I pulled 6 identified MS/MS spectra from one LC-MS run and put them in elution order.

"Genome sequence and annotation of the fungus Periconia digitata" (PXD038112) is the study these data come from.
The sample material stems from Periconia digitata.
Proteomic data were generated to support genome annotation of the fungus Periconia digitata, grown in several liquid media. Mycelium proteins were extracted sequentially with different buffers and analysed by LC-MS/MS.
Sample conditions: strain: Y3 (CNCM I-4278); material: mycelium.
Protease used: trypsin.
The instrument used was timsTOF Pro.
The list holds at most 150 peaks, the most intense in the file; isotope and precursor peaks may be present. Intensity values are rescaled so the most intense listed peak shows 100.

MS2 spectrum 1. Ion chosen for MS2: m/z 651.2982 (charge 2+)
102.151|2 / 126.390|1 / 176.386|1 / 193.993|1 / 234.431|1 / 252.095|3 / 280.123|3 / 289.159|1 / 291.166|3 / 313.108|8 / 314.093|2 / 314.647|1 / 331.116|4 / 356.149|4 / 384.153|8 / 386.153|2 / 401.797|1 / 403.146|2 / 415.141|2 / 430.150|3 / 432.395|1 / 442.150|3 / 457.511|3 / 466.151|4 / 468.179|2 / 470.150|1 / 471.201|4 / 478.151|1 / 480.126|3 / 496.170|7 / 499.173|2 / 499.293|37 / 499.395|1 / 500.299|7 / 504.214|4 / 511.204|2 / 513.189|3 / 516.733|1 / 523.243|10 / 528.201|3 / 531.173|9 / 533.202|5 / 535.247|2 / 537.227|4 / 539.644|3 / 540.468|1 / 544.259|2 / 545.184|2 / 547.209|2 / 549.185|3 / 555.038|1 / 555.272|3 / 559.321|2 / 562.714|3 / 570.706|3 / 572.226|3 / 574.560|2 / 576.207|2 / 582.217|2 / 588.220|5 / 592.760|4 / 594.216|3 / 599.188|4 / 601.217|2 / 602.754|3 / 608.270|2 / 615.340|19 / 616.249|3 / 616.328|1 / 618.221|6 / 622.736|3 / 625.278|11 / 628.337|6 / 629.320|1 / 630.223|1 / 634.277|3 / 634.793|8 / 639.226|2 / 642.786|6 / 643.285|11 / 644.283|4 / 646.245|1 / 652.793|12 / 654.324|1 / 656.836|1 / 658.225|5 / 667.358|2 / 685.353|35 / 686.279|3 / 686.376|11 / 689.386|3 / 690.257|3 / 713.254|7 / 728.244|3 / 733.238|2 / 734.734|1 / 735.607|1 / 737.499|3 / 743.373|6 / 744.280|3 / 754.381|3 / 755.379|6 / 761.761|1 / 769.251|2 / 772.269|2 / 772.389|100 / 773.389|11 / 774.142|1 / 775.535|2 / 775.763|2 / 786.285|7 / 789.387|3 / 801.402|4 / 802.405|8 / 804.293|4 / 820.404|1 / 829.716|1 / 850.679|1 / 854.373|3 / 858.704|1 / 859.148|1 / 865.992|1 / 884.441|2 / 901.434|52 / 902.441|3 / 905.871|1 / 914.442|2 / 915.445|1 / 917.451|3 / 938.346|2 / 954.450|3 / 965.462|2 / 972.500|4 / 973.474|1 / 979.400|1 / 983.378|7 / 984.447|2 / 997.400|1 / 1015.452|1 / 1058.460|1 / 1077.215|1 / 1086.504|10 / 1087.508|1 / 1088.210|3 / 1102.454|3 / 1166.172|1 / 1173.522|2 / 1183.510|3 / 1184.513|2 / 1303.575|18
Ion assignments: 615.340 -> y6; 686.376 -> y7; 801.402 -> y8; 1173.522 -> y11; 599.188 -> b6-NH3; 938.346 -> b10-NH3; 642.786 -> p-NH3++
Proposed peptide: AGEENDAGPNVTK (fairly high)
PTMs: none; Monoisotopic mass: 1300.5895 Da; Bond coverage: 4 of 12; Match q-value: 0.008; Measured neutral mass: 1300.582 Da
Probably mixed in: ESNAESGEPINR, charge 2, m/z 651.79; its peaks: 289.159 -> y2; 499.293 -> y4; 628.337 -> y5; 685.353 -> y6; 772.389 -> y7; 804.293 -> b8; 901.434 -> y8; 1086.504 -> y10

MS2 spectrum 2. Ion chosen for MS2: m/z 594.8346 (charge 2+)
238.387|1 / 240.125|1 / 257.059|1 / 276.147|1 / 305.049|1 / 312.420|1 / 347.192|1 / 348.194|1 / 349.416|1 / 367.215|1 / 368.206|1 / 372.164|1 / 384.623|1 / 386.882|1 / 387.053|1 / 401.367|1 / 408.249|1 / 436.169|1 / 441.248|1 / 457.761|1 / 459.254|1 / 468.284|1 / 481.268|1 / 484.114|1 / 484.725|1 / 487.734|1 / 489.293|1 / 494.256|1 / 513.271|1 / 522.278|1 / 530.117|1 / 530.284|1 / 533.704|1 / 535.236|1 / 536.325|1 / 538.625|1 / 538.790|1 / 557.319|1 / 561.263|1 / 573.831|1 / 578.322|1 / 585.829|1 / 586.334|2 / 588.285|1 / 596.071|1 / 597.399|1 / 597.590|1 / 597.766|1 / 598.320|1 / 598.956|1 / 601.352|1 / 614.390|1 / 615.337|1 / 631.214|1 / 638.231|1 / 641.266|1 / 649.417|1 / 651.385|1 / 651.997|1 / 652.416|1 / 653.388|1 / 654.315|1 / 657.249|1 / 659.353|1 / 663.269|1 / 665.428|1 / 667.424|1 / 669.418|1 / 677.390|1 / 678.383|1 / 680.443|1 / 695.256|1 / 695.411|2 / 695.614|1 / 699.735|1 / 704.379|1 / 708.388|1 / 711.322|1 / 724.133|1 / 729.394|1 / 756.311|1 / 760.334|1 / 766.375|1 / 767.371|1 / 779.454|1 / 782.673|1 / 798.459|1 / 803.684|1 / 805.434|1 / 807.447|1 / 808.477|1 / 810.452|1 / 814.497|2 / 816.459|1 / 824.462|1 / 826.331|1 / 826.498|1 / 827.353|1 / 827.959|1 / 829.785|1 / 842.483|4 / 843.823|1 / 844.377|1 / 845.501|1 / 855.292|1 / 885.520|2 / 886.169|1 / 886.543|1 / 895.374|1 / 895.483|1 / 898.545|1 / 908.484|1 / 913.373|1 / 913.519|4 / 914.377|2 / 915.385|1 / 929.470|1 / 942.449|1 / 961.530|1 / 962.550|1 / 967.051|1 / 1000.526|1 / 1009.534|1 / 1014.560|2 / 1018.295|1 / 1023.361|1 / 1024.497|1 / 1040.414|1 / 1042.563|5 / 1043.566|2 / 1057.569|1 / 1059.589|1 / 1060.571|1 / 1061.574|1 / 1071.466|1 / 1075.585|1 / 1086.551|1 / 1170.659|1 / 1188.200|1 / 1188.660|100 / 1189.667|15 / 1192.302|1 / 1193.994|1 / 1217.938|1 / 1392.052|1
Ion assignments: 347.192 -> y3; 494.256 -> y4; 708.388 -> y6; 805.434 -> y7; 961.530 -> y8; 481.268 -> y8++; 1075.585 -> y9; 695.411 -> b6; 842.483 -> b7; 913.519 -> b8; 1042.563 -> b9; 1057.569 -> y9-H2O; 678.383 -> b6-NH3; 824.462 -> b7-H2O; 513.271 -> b9-NH3++; 667.424 -> a6; 885.520 -> a8; 1014.560 -> a9; 585.829 -> p-H2O++; 1188.660 -> p; 348.194 -> y3 M+1; 1043.566 -> b9 M+1; 1189.667 -> p M+1
Proposed peptide: LNRPLTFAEK (fairly high)
PTMs: none; Monoisotopic mass: 1187.6663 Da; Bond coverage: 8 of 9; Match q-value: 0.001; Measured neutral mass: 1187.655 Da

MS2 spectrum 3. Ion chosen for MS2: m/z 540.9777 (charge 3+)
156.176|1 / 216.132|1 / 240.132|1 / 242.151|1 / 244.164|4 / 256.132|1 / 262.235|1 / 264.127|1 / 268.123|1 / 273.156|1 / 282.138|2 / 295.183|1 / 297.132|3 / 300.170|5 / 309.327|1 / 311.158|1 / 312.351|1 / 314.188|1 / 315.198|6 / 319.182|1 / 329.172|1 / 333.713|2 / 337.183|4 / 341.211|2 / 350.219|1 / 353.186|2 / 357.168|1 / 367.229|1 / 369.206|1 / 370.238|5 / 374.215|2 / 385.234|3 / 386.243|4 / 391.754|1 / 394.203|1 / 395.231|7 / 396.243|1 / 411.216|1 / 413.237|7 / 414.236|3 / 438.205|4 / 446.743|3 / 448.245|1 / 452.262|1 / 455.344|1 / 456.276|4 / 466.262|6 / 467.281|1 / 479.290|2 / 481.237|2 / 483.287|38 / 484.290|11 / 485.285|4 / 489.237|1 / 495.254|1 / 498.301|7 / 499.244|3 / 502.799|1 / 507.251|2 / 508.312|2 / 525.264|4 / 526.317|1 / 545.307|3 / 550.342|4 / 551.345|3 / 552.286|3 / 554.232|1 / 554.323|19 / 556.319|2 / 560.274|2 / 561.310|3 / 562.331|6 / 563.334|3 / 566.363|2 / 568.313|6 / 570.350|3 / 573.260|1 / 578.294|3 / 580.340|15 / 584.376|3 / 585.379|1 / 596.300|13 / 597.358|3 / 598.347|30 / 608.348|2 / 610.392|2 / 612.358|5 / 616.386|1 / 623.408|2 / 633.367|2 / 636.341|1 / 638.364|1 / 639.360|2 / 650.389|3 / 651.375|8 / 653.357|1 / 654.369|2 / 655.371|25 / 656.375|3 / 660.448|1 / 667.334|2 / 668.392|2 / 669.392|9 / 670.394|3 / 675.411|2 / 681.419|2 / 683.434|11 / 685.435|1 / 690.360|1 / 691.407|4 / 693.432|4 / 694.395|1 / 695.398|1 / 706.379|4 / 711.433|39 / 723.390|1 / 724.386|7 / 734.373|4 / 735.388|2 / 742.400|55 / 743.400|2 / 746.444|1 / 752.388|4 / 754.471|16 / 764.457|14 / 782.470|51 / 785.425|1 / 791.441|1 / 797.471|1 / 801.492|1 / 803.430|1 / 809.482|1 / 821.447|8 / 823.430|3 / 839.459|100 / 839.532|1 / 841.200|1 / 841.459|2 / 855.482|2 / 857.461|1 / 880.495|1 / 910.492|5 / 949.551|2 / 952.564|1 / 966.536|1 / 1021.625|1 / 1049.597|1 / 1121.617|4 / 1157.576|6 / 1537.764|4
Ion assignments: 244.164 -> y2; 315.198 -> y3; 386.243 -> y4; 483.287 -> y5; 242.151 -> y5++; 554.323 -> y6; 655.371 -> y7; 742.400 -> y8; 839.459 -> y9; 910.492 -> y10; 598.347 -> b6; 711.433 -> b7; 782.470 -> b8; 369.206 -> y4-NH3; 466.262 -> y5-NH3; 319.182 -> y7-H2O++; 724.386 -> y8-H2O; 821.447 -> y9-H2O; 446.743 -> y10-H2O++; 653.357 -> y14-NH3++; 479.290 -> b5-H2O; 580.340 -> b6-H2O; 693.432 -> b7-H2O; 694.395 -> b7-NH3; 764.457 -> b8-H2O; 1049.597 -> b11-H2O; 1121.617 -> b12-NH3; 561.310 -> b12-NH3++; 683.434 -> a7; 754.471 -> a8; 240.132 -> internal APA; 337.183 -> internal PAAP; 413.237 -> internal PTTL; 525.264 -> internal PSTAPA; 484.290 -> y5 M+1; 656.375 -> y7 M+1; 695.398 -> b7-NH3 M+1; 743.400 -> y8 M+1
Proposed peptide: LGKPTTLAPSTAPAAPK (high)
PTMs: none; Monoisotopic mass: 1619.9247 Da; Bond coverage: 10 of 16; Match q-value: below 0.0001; Measured neutral mass: 1619.911 Da

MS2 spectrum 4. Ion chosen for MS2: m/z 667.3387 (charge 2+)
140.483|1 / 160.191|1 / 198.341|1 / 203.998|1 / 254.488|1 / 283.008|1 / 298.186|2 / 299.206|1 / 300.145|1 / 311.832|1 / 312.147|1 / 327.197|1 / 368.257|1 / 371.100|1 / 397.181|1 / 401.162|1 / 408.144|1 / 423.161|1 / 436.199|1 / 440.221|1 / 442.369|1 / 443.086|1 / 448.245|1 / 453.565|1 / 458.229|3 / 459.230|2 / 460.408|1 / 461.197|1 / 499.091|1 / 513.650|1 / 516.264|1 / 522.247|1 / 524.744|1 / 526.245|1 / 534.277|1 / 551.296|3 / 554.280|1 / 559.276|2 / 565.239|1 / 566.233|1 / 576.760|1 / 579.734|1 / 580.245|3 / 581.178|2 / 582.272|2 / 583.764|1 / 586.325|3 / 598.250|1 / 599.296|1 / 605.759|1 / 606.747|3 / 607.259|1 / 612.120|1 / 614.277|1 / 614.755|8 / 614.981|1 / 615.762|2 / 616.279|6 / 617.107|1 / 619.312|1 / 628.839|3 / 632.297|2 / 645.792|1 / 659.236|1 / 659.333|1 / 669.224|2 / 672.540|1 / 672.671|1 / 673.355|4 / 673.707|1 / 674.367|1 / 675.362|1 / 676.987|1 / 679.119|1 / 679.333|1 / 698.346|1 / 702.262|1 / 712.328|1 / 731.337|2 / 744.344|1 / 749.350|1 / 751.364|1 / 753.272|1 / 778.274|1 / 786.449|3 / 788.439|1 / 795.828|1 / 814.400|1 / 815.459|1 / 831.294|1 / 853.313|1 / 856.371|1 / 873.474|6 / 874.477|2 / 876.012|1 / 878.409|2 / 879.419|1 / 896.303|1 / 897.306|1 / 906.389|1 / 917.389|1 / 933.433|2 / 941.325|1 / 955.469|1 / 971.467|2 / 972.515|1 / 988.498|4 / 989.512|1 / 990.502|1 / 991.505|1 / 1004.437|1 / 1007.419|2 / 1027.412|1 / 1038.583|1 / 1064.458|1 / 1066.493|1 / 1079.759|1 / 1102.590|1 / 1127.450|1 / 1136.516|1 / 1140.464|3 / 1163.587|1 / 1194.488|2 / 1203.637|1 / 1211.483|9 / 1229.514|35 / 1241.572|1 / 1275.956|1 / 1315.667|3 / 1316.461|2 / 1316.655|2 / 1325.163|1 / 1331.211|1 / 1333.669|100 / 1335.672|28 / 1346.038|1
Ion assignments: 458.229 -> y4; 586.325 -> y5; 673.355 -> y6; 786.449 -> y7; 873.474 -> y8; 988.498 -> y9; 551.296 -> y10++; 461.197 -> b4; 440.221 -> y4-H2O; 971.467 -> y9-NH3; 955.469 -> b9-H2O; 1333.669 -> p; 459.230 -> y4 M+1; 874.477 -> y8 M+1
Proposed peptide: MTLDSISKPEGR (fairly high)
PTMs: none; Monoisotopic mass: 1332.6708 Da; Bond coverage: 7 of 11; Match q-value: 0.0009; Measured neutral mass: 1332.663 Da

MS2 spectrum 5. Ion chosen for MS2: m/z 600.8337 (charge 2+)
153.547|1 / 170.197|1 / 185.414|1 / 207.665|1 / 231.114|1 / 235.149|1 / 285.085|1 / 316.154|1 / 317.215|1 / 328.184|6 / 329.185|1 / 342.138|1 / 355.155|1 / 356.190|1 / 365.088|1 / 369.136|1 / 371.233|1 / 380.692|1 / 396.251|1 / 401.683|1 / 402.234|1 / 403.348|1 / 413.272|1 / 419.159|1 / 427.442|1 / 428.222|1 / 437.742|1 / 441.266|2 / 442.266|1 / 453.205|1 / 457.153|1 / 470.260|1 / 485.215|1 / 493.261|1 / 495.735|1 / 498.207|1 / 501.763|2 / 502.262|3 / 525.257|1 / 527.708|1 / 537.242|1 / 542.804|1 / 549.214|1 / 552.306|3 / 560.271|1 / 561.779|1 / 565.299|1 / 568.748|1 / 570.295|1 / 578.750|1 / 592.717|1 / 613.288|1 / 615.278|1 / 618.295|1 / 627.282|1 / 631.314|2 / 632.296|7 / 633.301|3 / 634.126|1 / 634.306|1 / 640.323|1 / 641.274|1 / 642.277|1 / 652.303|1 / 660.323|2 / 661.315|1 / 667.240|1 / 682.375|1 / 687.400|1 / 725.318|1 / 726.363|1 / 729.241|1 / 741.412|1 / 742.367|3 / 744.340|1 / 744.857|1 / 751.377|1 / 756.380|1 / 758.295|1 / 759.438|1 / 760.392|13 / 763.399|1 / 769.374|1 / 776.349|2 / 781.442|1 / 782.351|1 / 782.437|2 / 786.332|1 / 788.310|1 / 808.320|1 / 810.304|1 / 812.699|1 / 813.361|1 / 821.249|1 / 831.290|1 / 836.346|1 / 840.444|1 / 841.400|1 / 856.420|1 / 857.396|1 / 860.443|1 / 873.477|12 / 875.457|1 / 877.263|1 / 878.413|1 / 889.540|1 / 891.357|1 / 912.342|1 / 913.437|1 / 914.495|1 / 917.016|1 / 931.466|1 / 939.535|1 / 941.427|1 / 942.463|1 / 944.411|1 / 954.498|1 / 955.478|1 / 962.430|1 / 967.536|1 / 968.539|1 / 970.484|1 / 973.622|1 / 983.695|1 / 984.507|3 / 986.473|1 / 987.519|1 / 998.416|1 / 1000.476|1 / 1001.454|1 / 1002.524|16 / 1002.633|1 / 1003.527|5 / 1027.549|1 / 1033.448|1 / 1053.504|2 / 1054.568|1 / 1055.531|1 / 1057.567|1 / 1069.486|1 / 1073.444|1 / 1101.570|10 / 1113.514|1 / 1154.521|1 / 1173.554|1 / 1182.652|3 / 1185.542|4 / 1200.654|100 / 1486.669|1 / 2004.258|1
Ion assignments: 632.296 -> y5; 760.392 -> y6; 873.477 -> y7; 1002.524 -> y8; 501.763 -> y8++; 328.184 -> b3; 441.266 -> b4; 781.442 -> b7; 615.278 -> y5-NH3; 984.507 -> y8-H2O; 413.272 -> a4; 1200.654 -> p; 329.185 -> b3 M+1; 442.266 -> b4 M+1; 633.301 -> y5 M+1; 634.306 -> y5 M+2; 1003.527 -> y8 M+1
Proposed peptide: VVEIKPDWSK (fairly high)
PTMs: none; Monoisotopic mass: 1199.6550 Da; Bond coverage: 5 of 9; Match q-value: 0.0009; Measured neutral mass: 1199.653 Da

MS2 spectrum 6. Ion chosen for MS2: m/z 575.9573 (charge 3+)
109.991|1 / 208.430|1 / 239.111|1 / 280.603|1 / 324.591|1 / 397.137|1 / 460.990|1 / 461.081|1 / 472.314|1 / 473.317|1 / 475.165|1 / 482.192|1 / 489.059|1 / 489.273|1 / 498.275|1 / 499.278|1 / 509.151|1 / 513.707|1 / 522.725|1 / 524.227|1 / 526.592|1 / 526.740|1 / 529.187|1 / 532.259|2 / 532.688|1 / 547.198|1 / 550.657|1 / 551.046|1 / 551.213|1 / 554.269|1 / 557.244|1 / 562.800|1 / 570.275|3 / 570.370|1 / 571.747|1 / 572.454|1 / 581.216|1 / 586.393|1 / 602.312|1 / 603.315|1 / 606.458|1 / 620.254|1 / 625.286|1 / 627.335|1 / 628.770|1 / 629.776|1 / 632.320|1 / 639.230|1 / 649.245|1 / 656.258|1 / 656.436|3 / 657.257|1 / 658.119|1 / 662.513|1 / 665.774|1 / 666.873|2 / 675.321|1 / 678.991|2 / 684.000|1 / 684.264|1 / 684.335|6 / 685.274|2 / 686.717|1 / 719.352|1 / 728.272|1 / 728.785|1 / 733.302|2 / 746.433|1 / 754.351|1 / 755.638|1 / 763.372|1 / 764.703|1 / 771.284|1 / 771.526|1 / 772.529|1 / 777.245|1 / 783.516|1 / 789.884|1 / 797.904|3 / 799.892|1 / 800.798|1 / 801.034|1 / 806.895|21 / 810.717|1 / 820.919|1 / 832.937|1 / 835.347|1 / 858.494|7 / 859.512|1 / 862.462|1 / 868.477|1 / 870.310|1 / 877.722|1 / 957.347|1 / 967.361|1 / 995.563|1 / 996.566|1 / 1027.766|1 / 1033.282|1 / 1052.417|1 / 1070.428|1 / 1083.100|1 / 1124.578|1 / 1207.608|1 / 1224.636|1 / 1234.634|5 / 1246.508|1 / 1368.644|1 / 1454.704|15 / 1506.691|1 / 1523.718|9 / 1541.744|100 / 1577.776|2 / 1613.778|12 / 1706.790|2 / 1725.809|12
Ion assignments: 472.314 -> y4; 656.436 -> y6; 858.494 -> y8; 995.563 -> y9; 498.275 -> y9++; 1124.578 -> y10; 562.800 -> y10++; 684.335 -> y12++; 1454.704 -> y13; 1541.744 -> y14; 806.895 -> y15++; 1070.428 -> b10; 489.273 -> y9-H2O++; 1234.634 -> y11-H2O; 719.352 -> y13-NH3++; 1523.718 -> y14-H2O; 797.904 -> y15-H2O++; 1052.417 -> b10-H2O; 570.275 -> p-NH3+++; 482.192 -> internal QEHS; 473.317 -> y4 M+1; 996.566 -> y9 M+1
Proposed peptide: LASSDQEHSDAIALLR (fairly high)
PTMs: none; Monoisotopic mass: 1724.8693 Da; Bond coverage: 9 of 15; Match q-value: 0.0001; Measured neutral mass: 1724.850 Da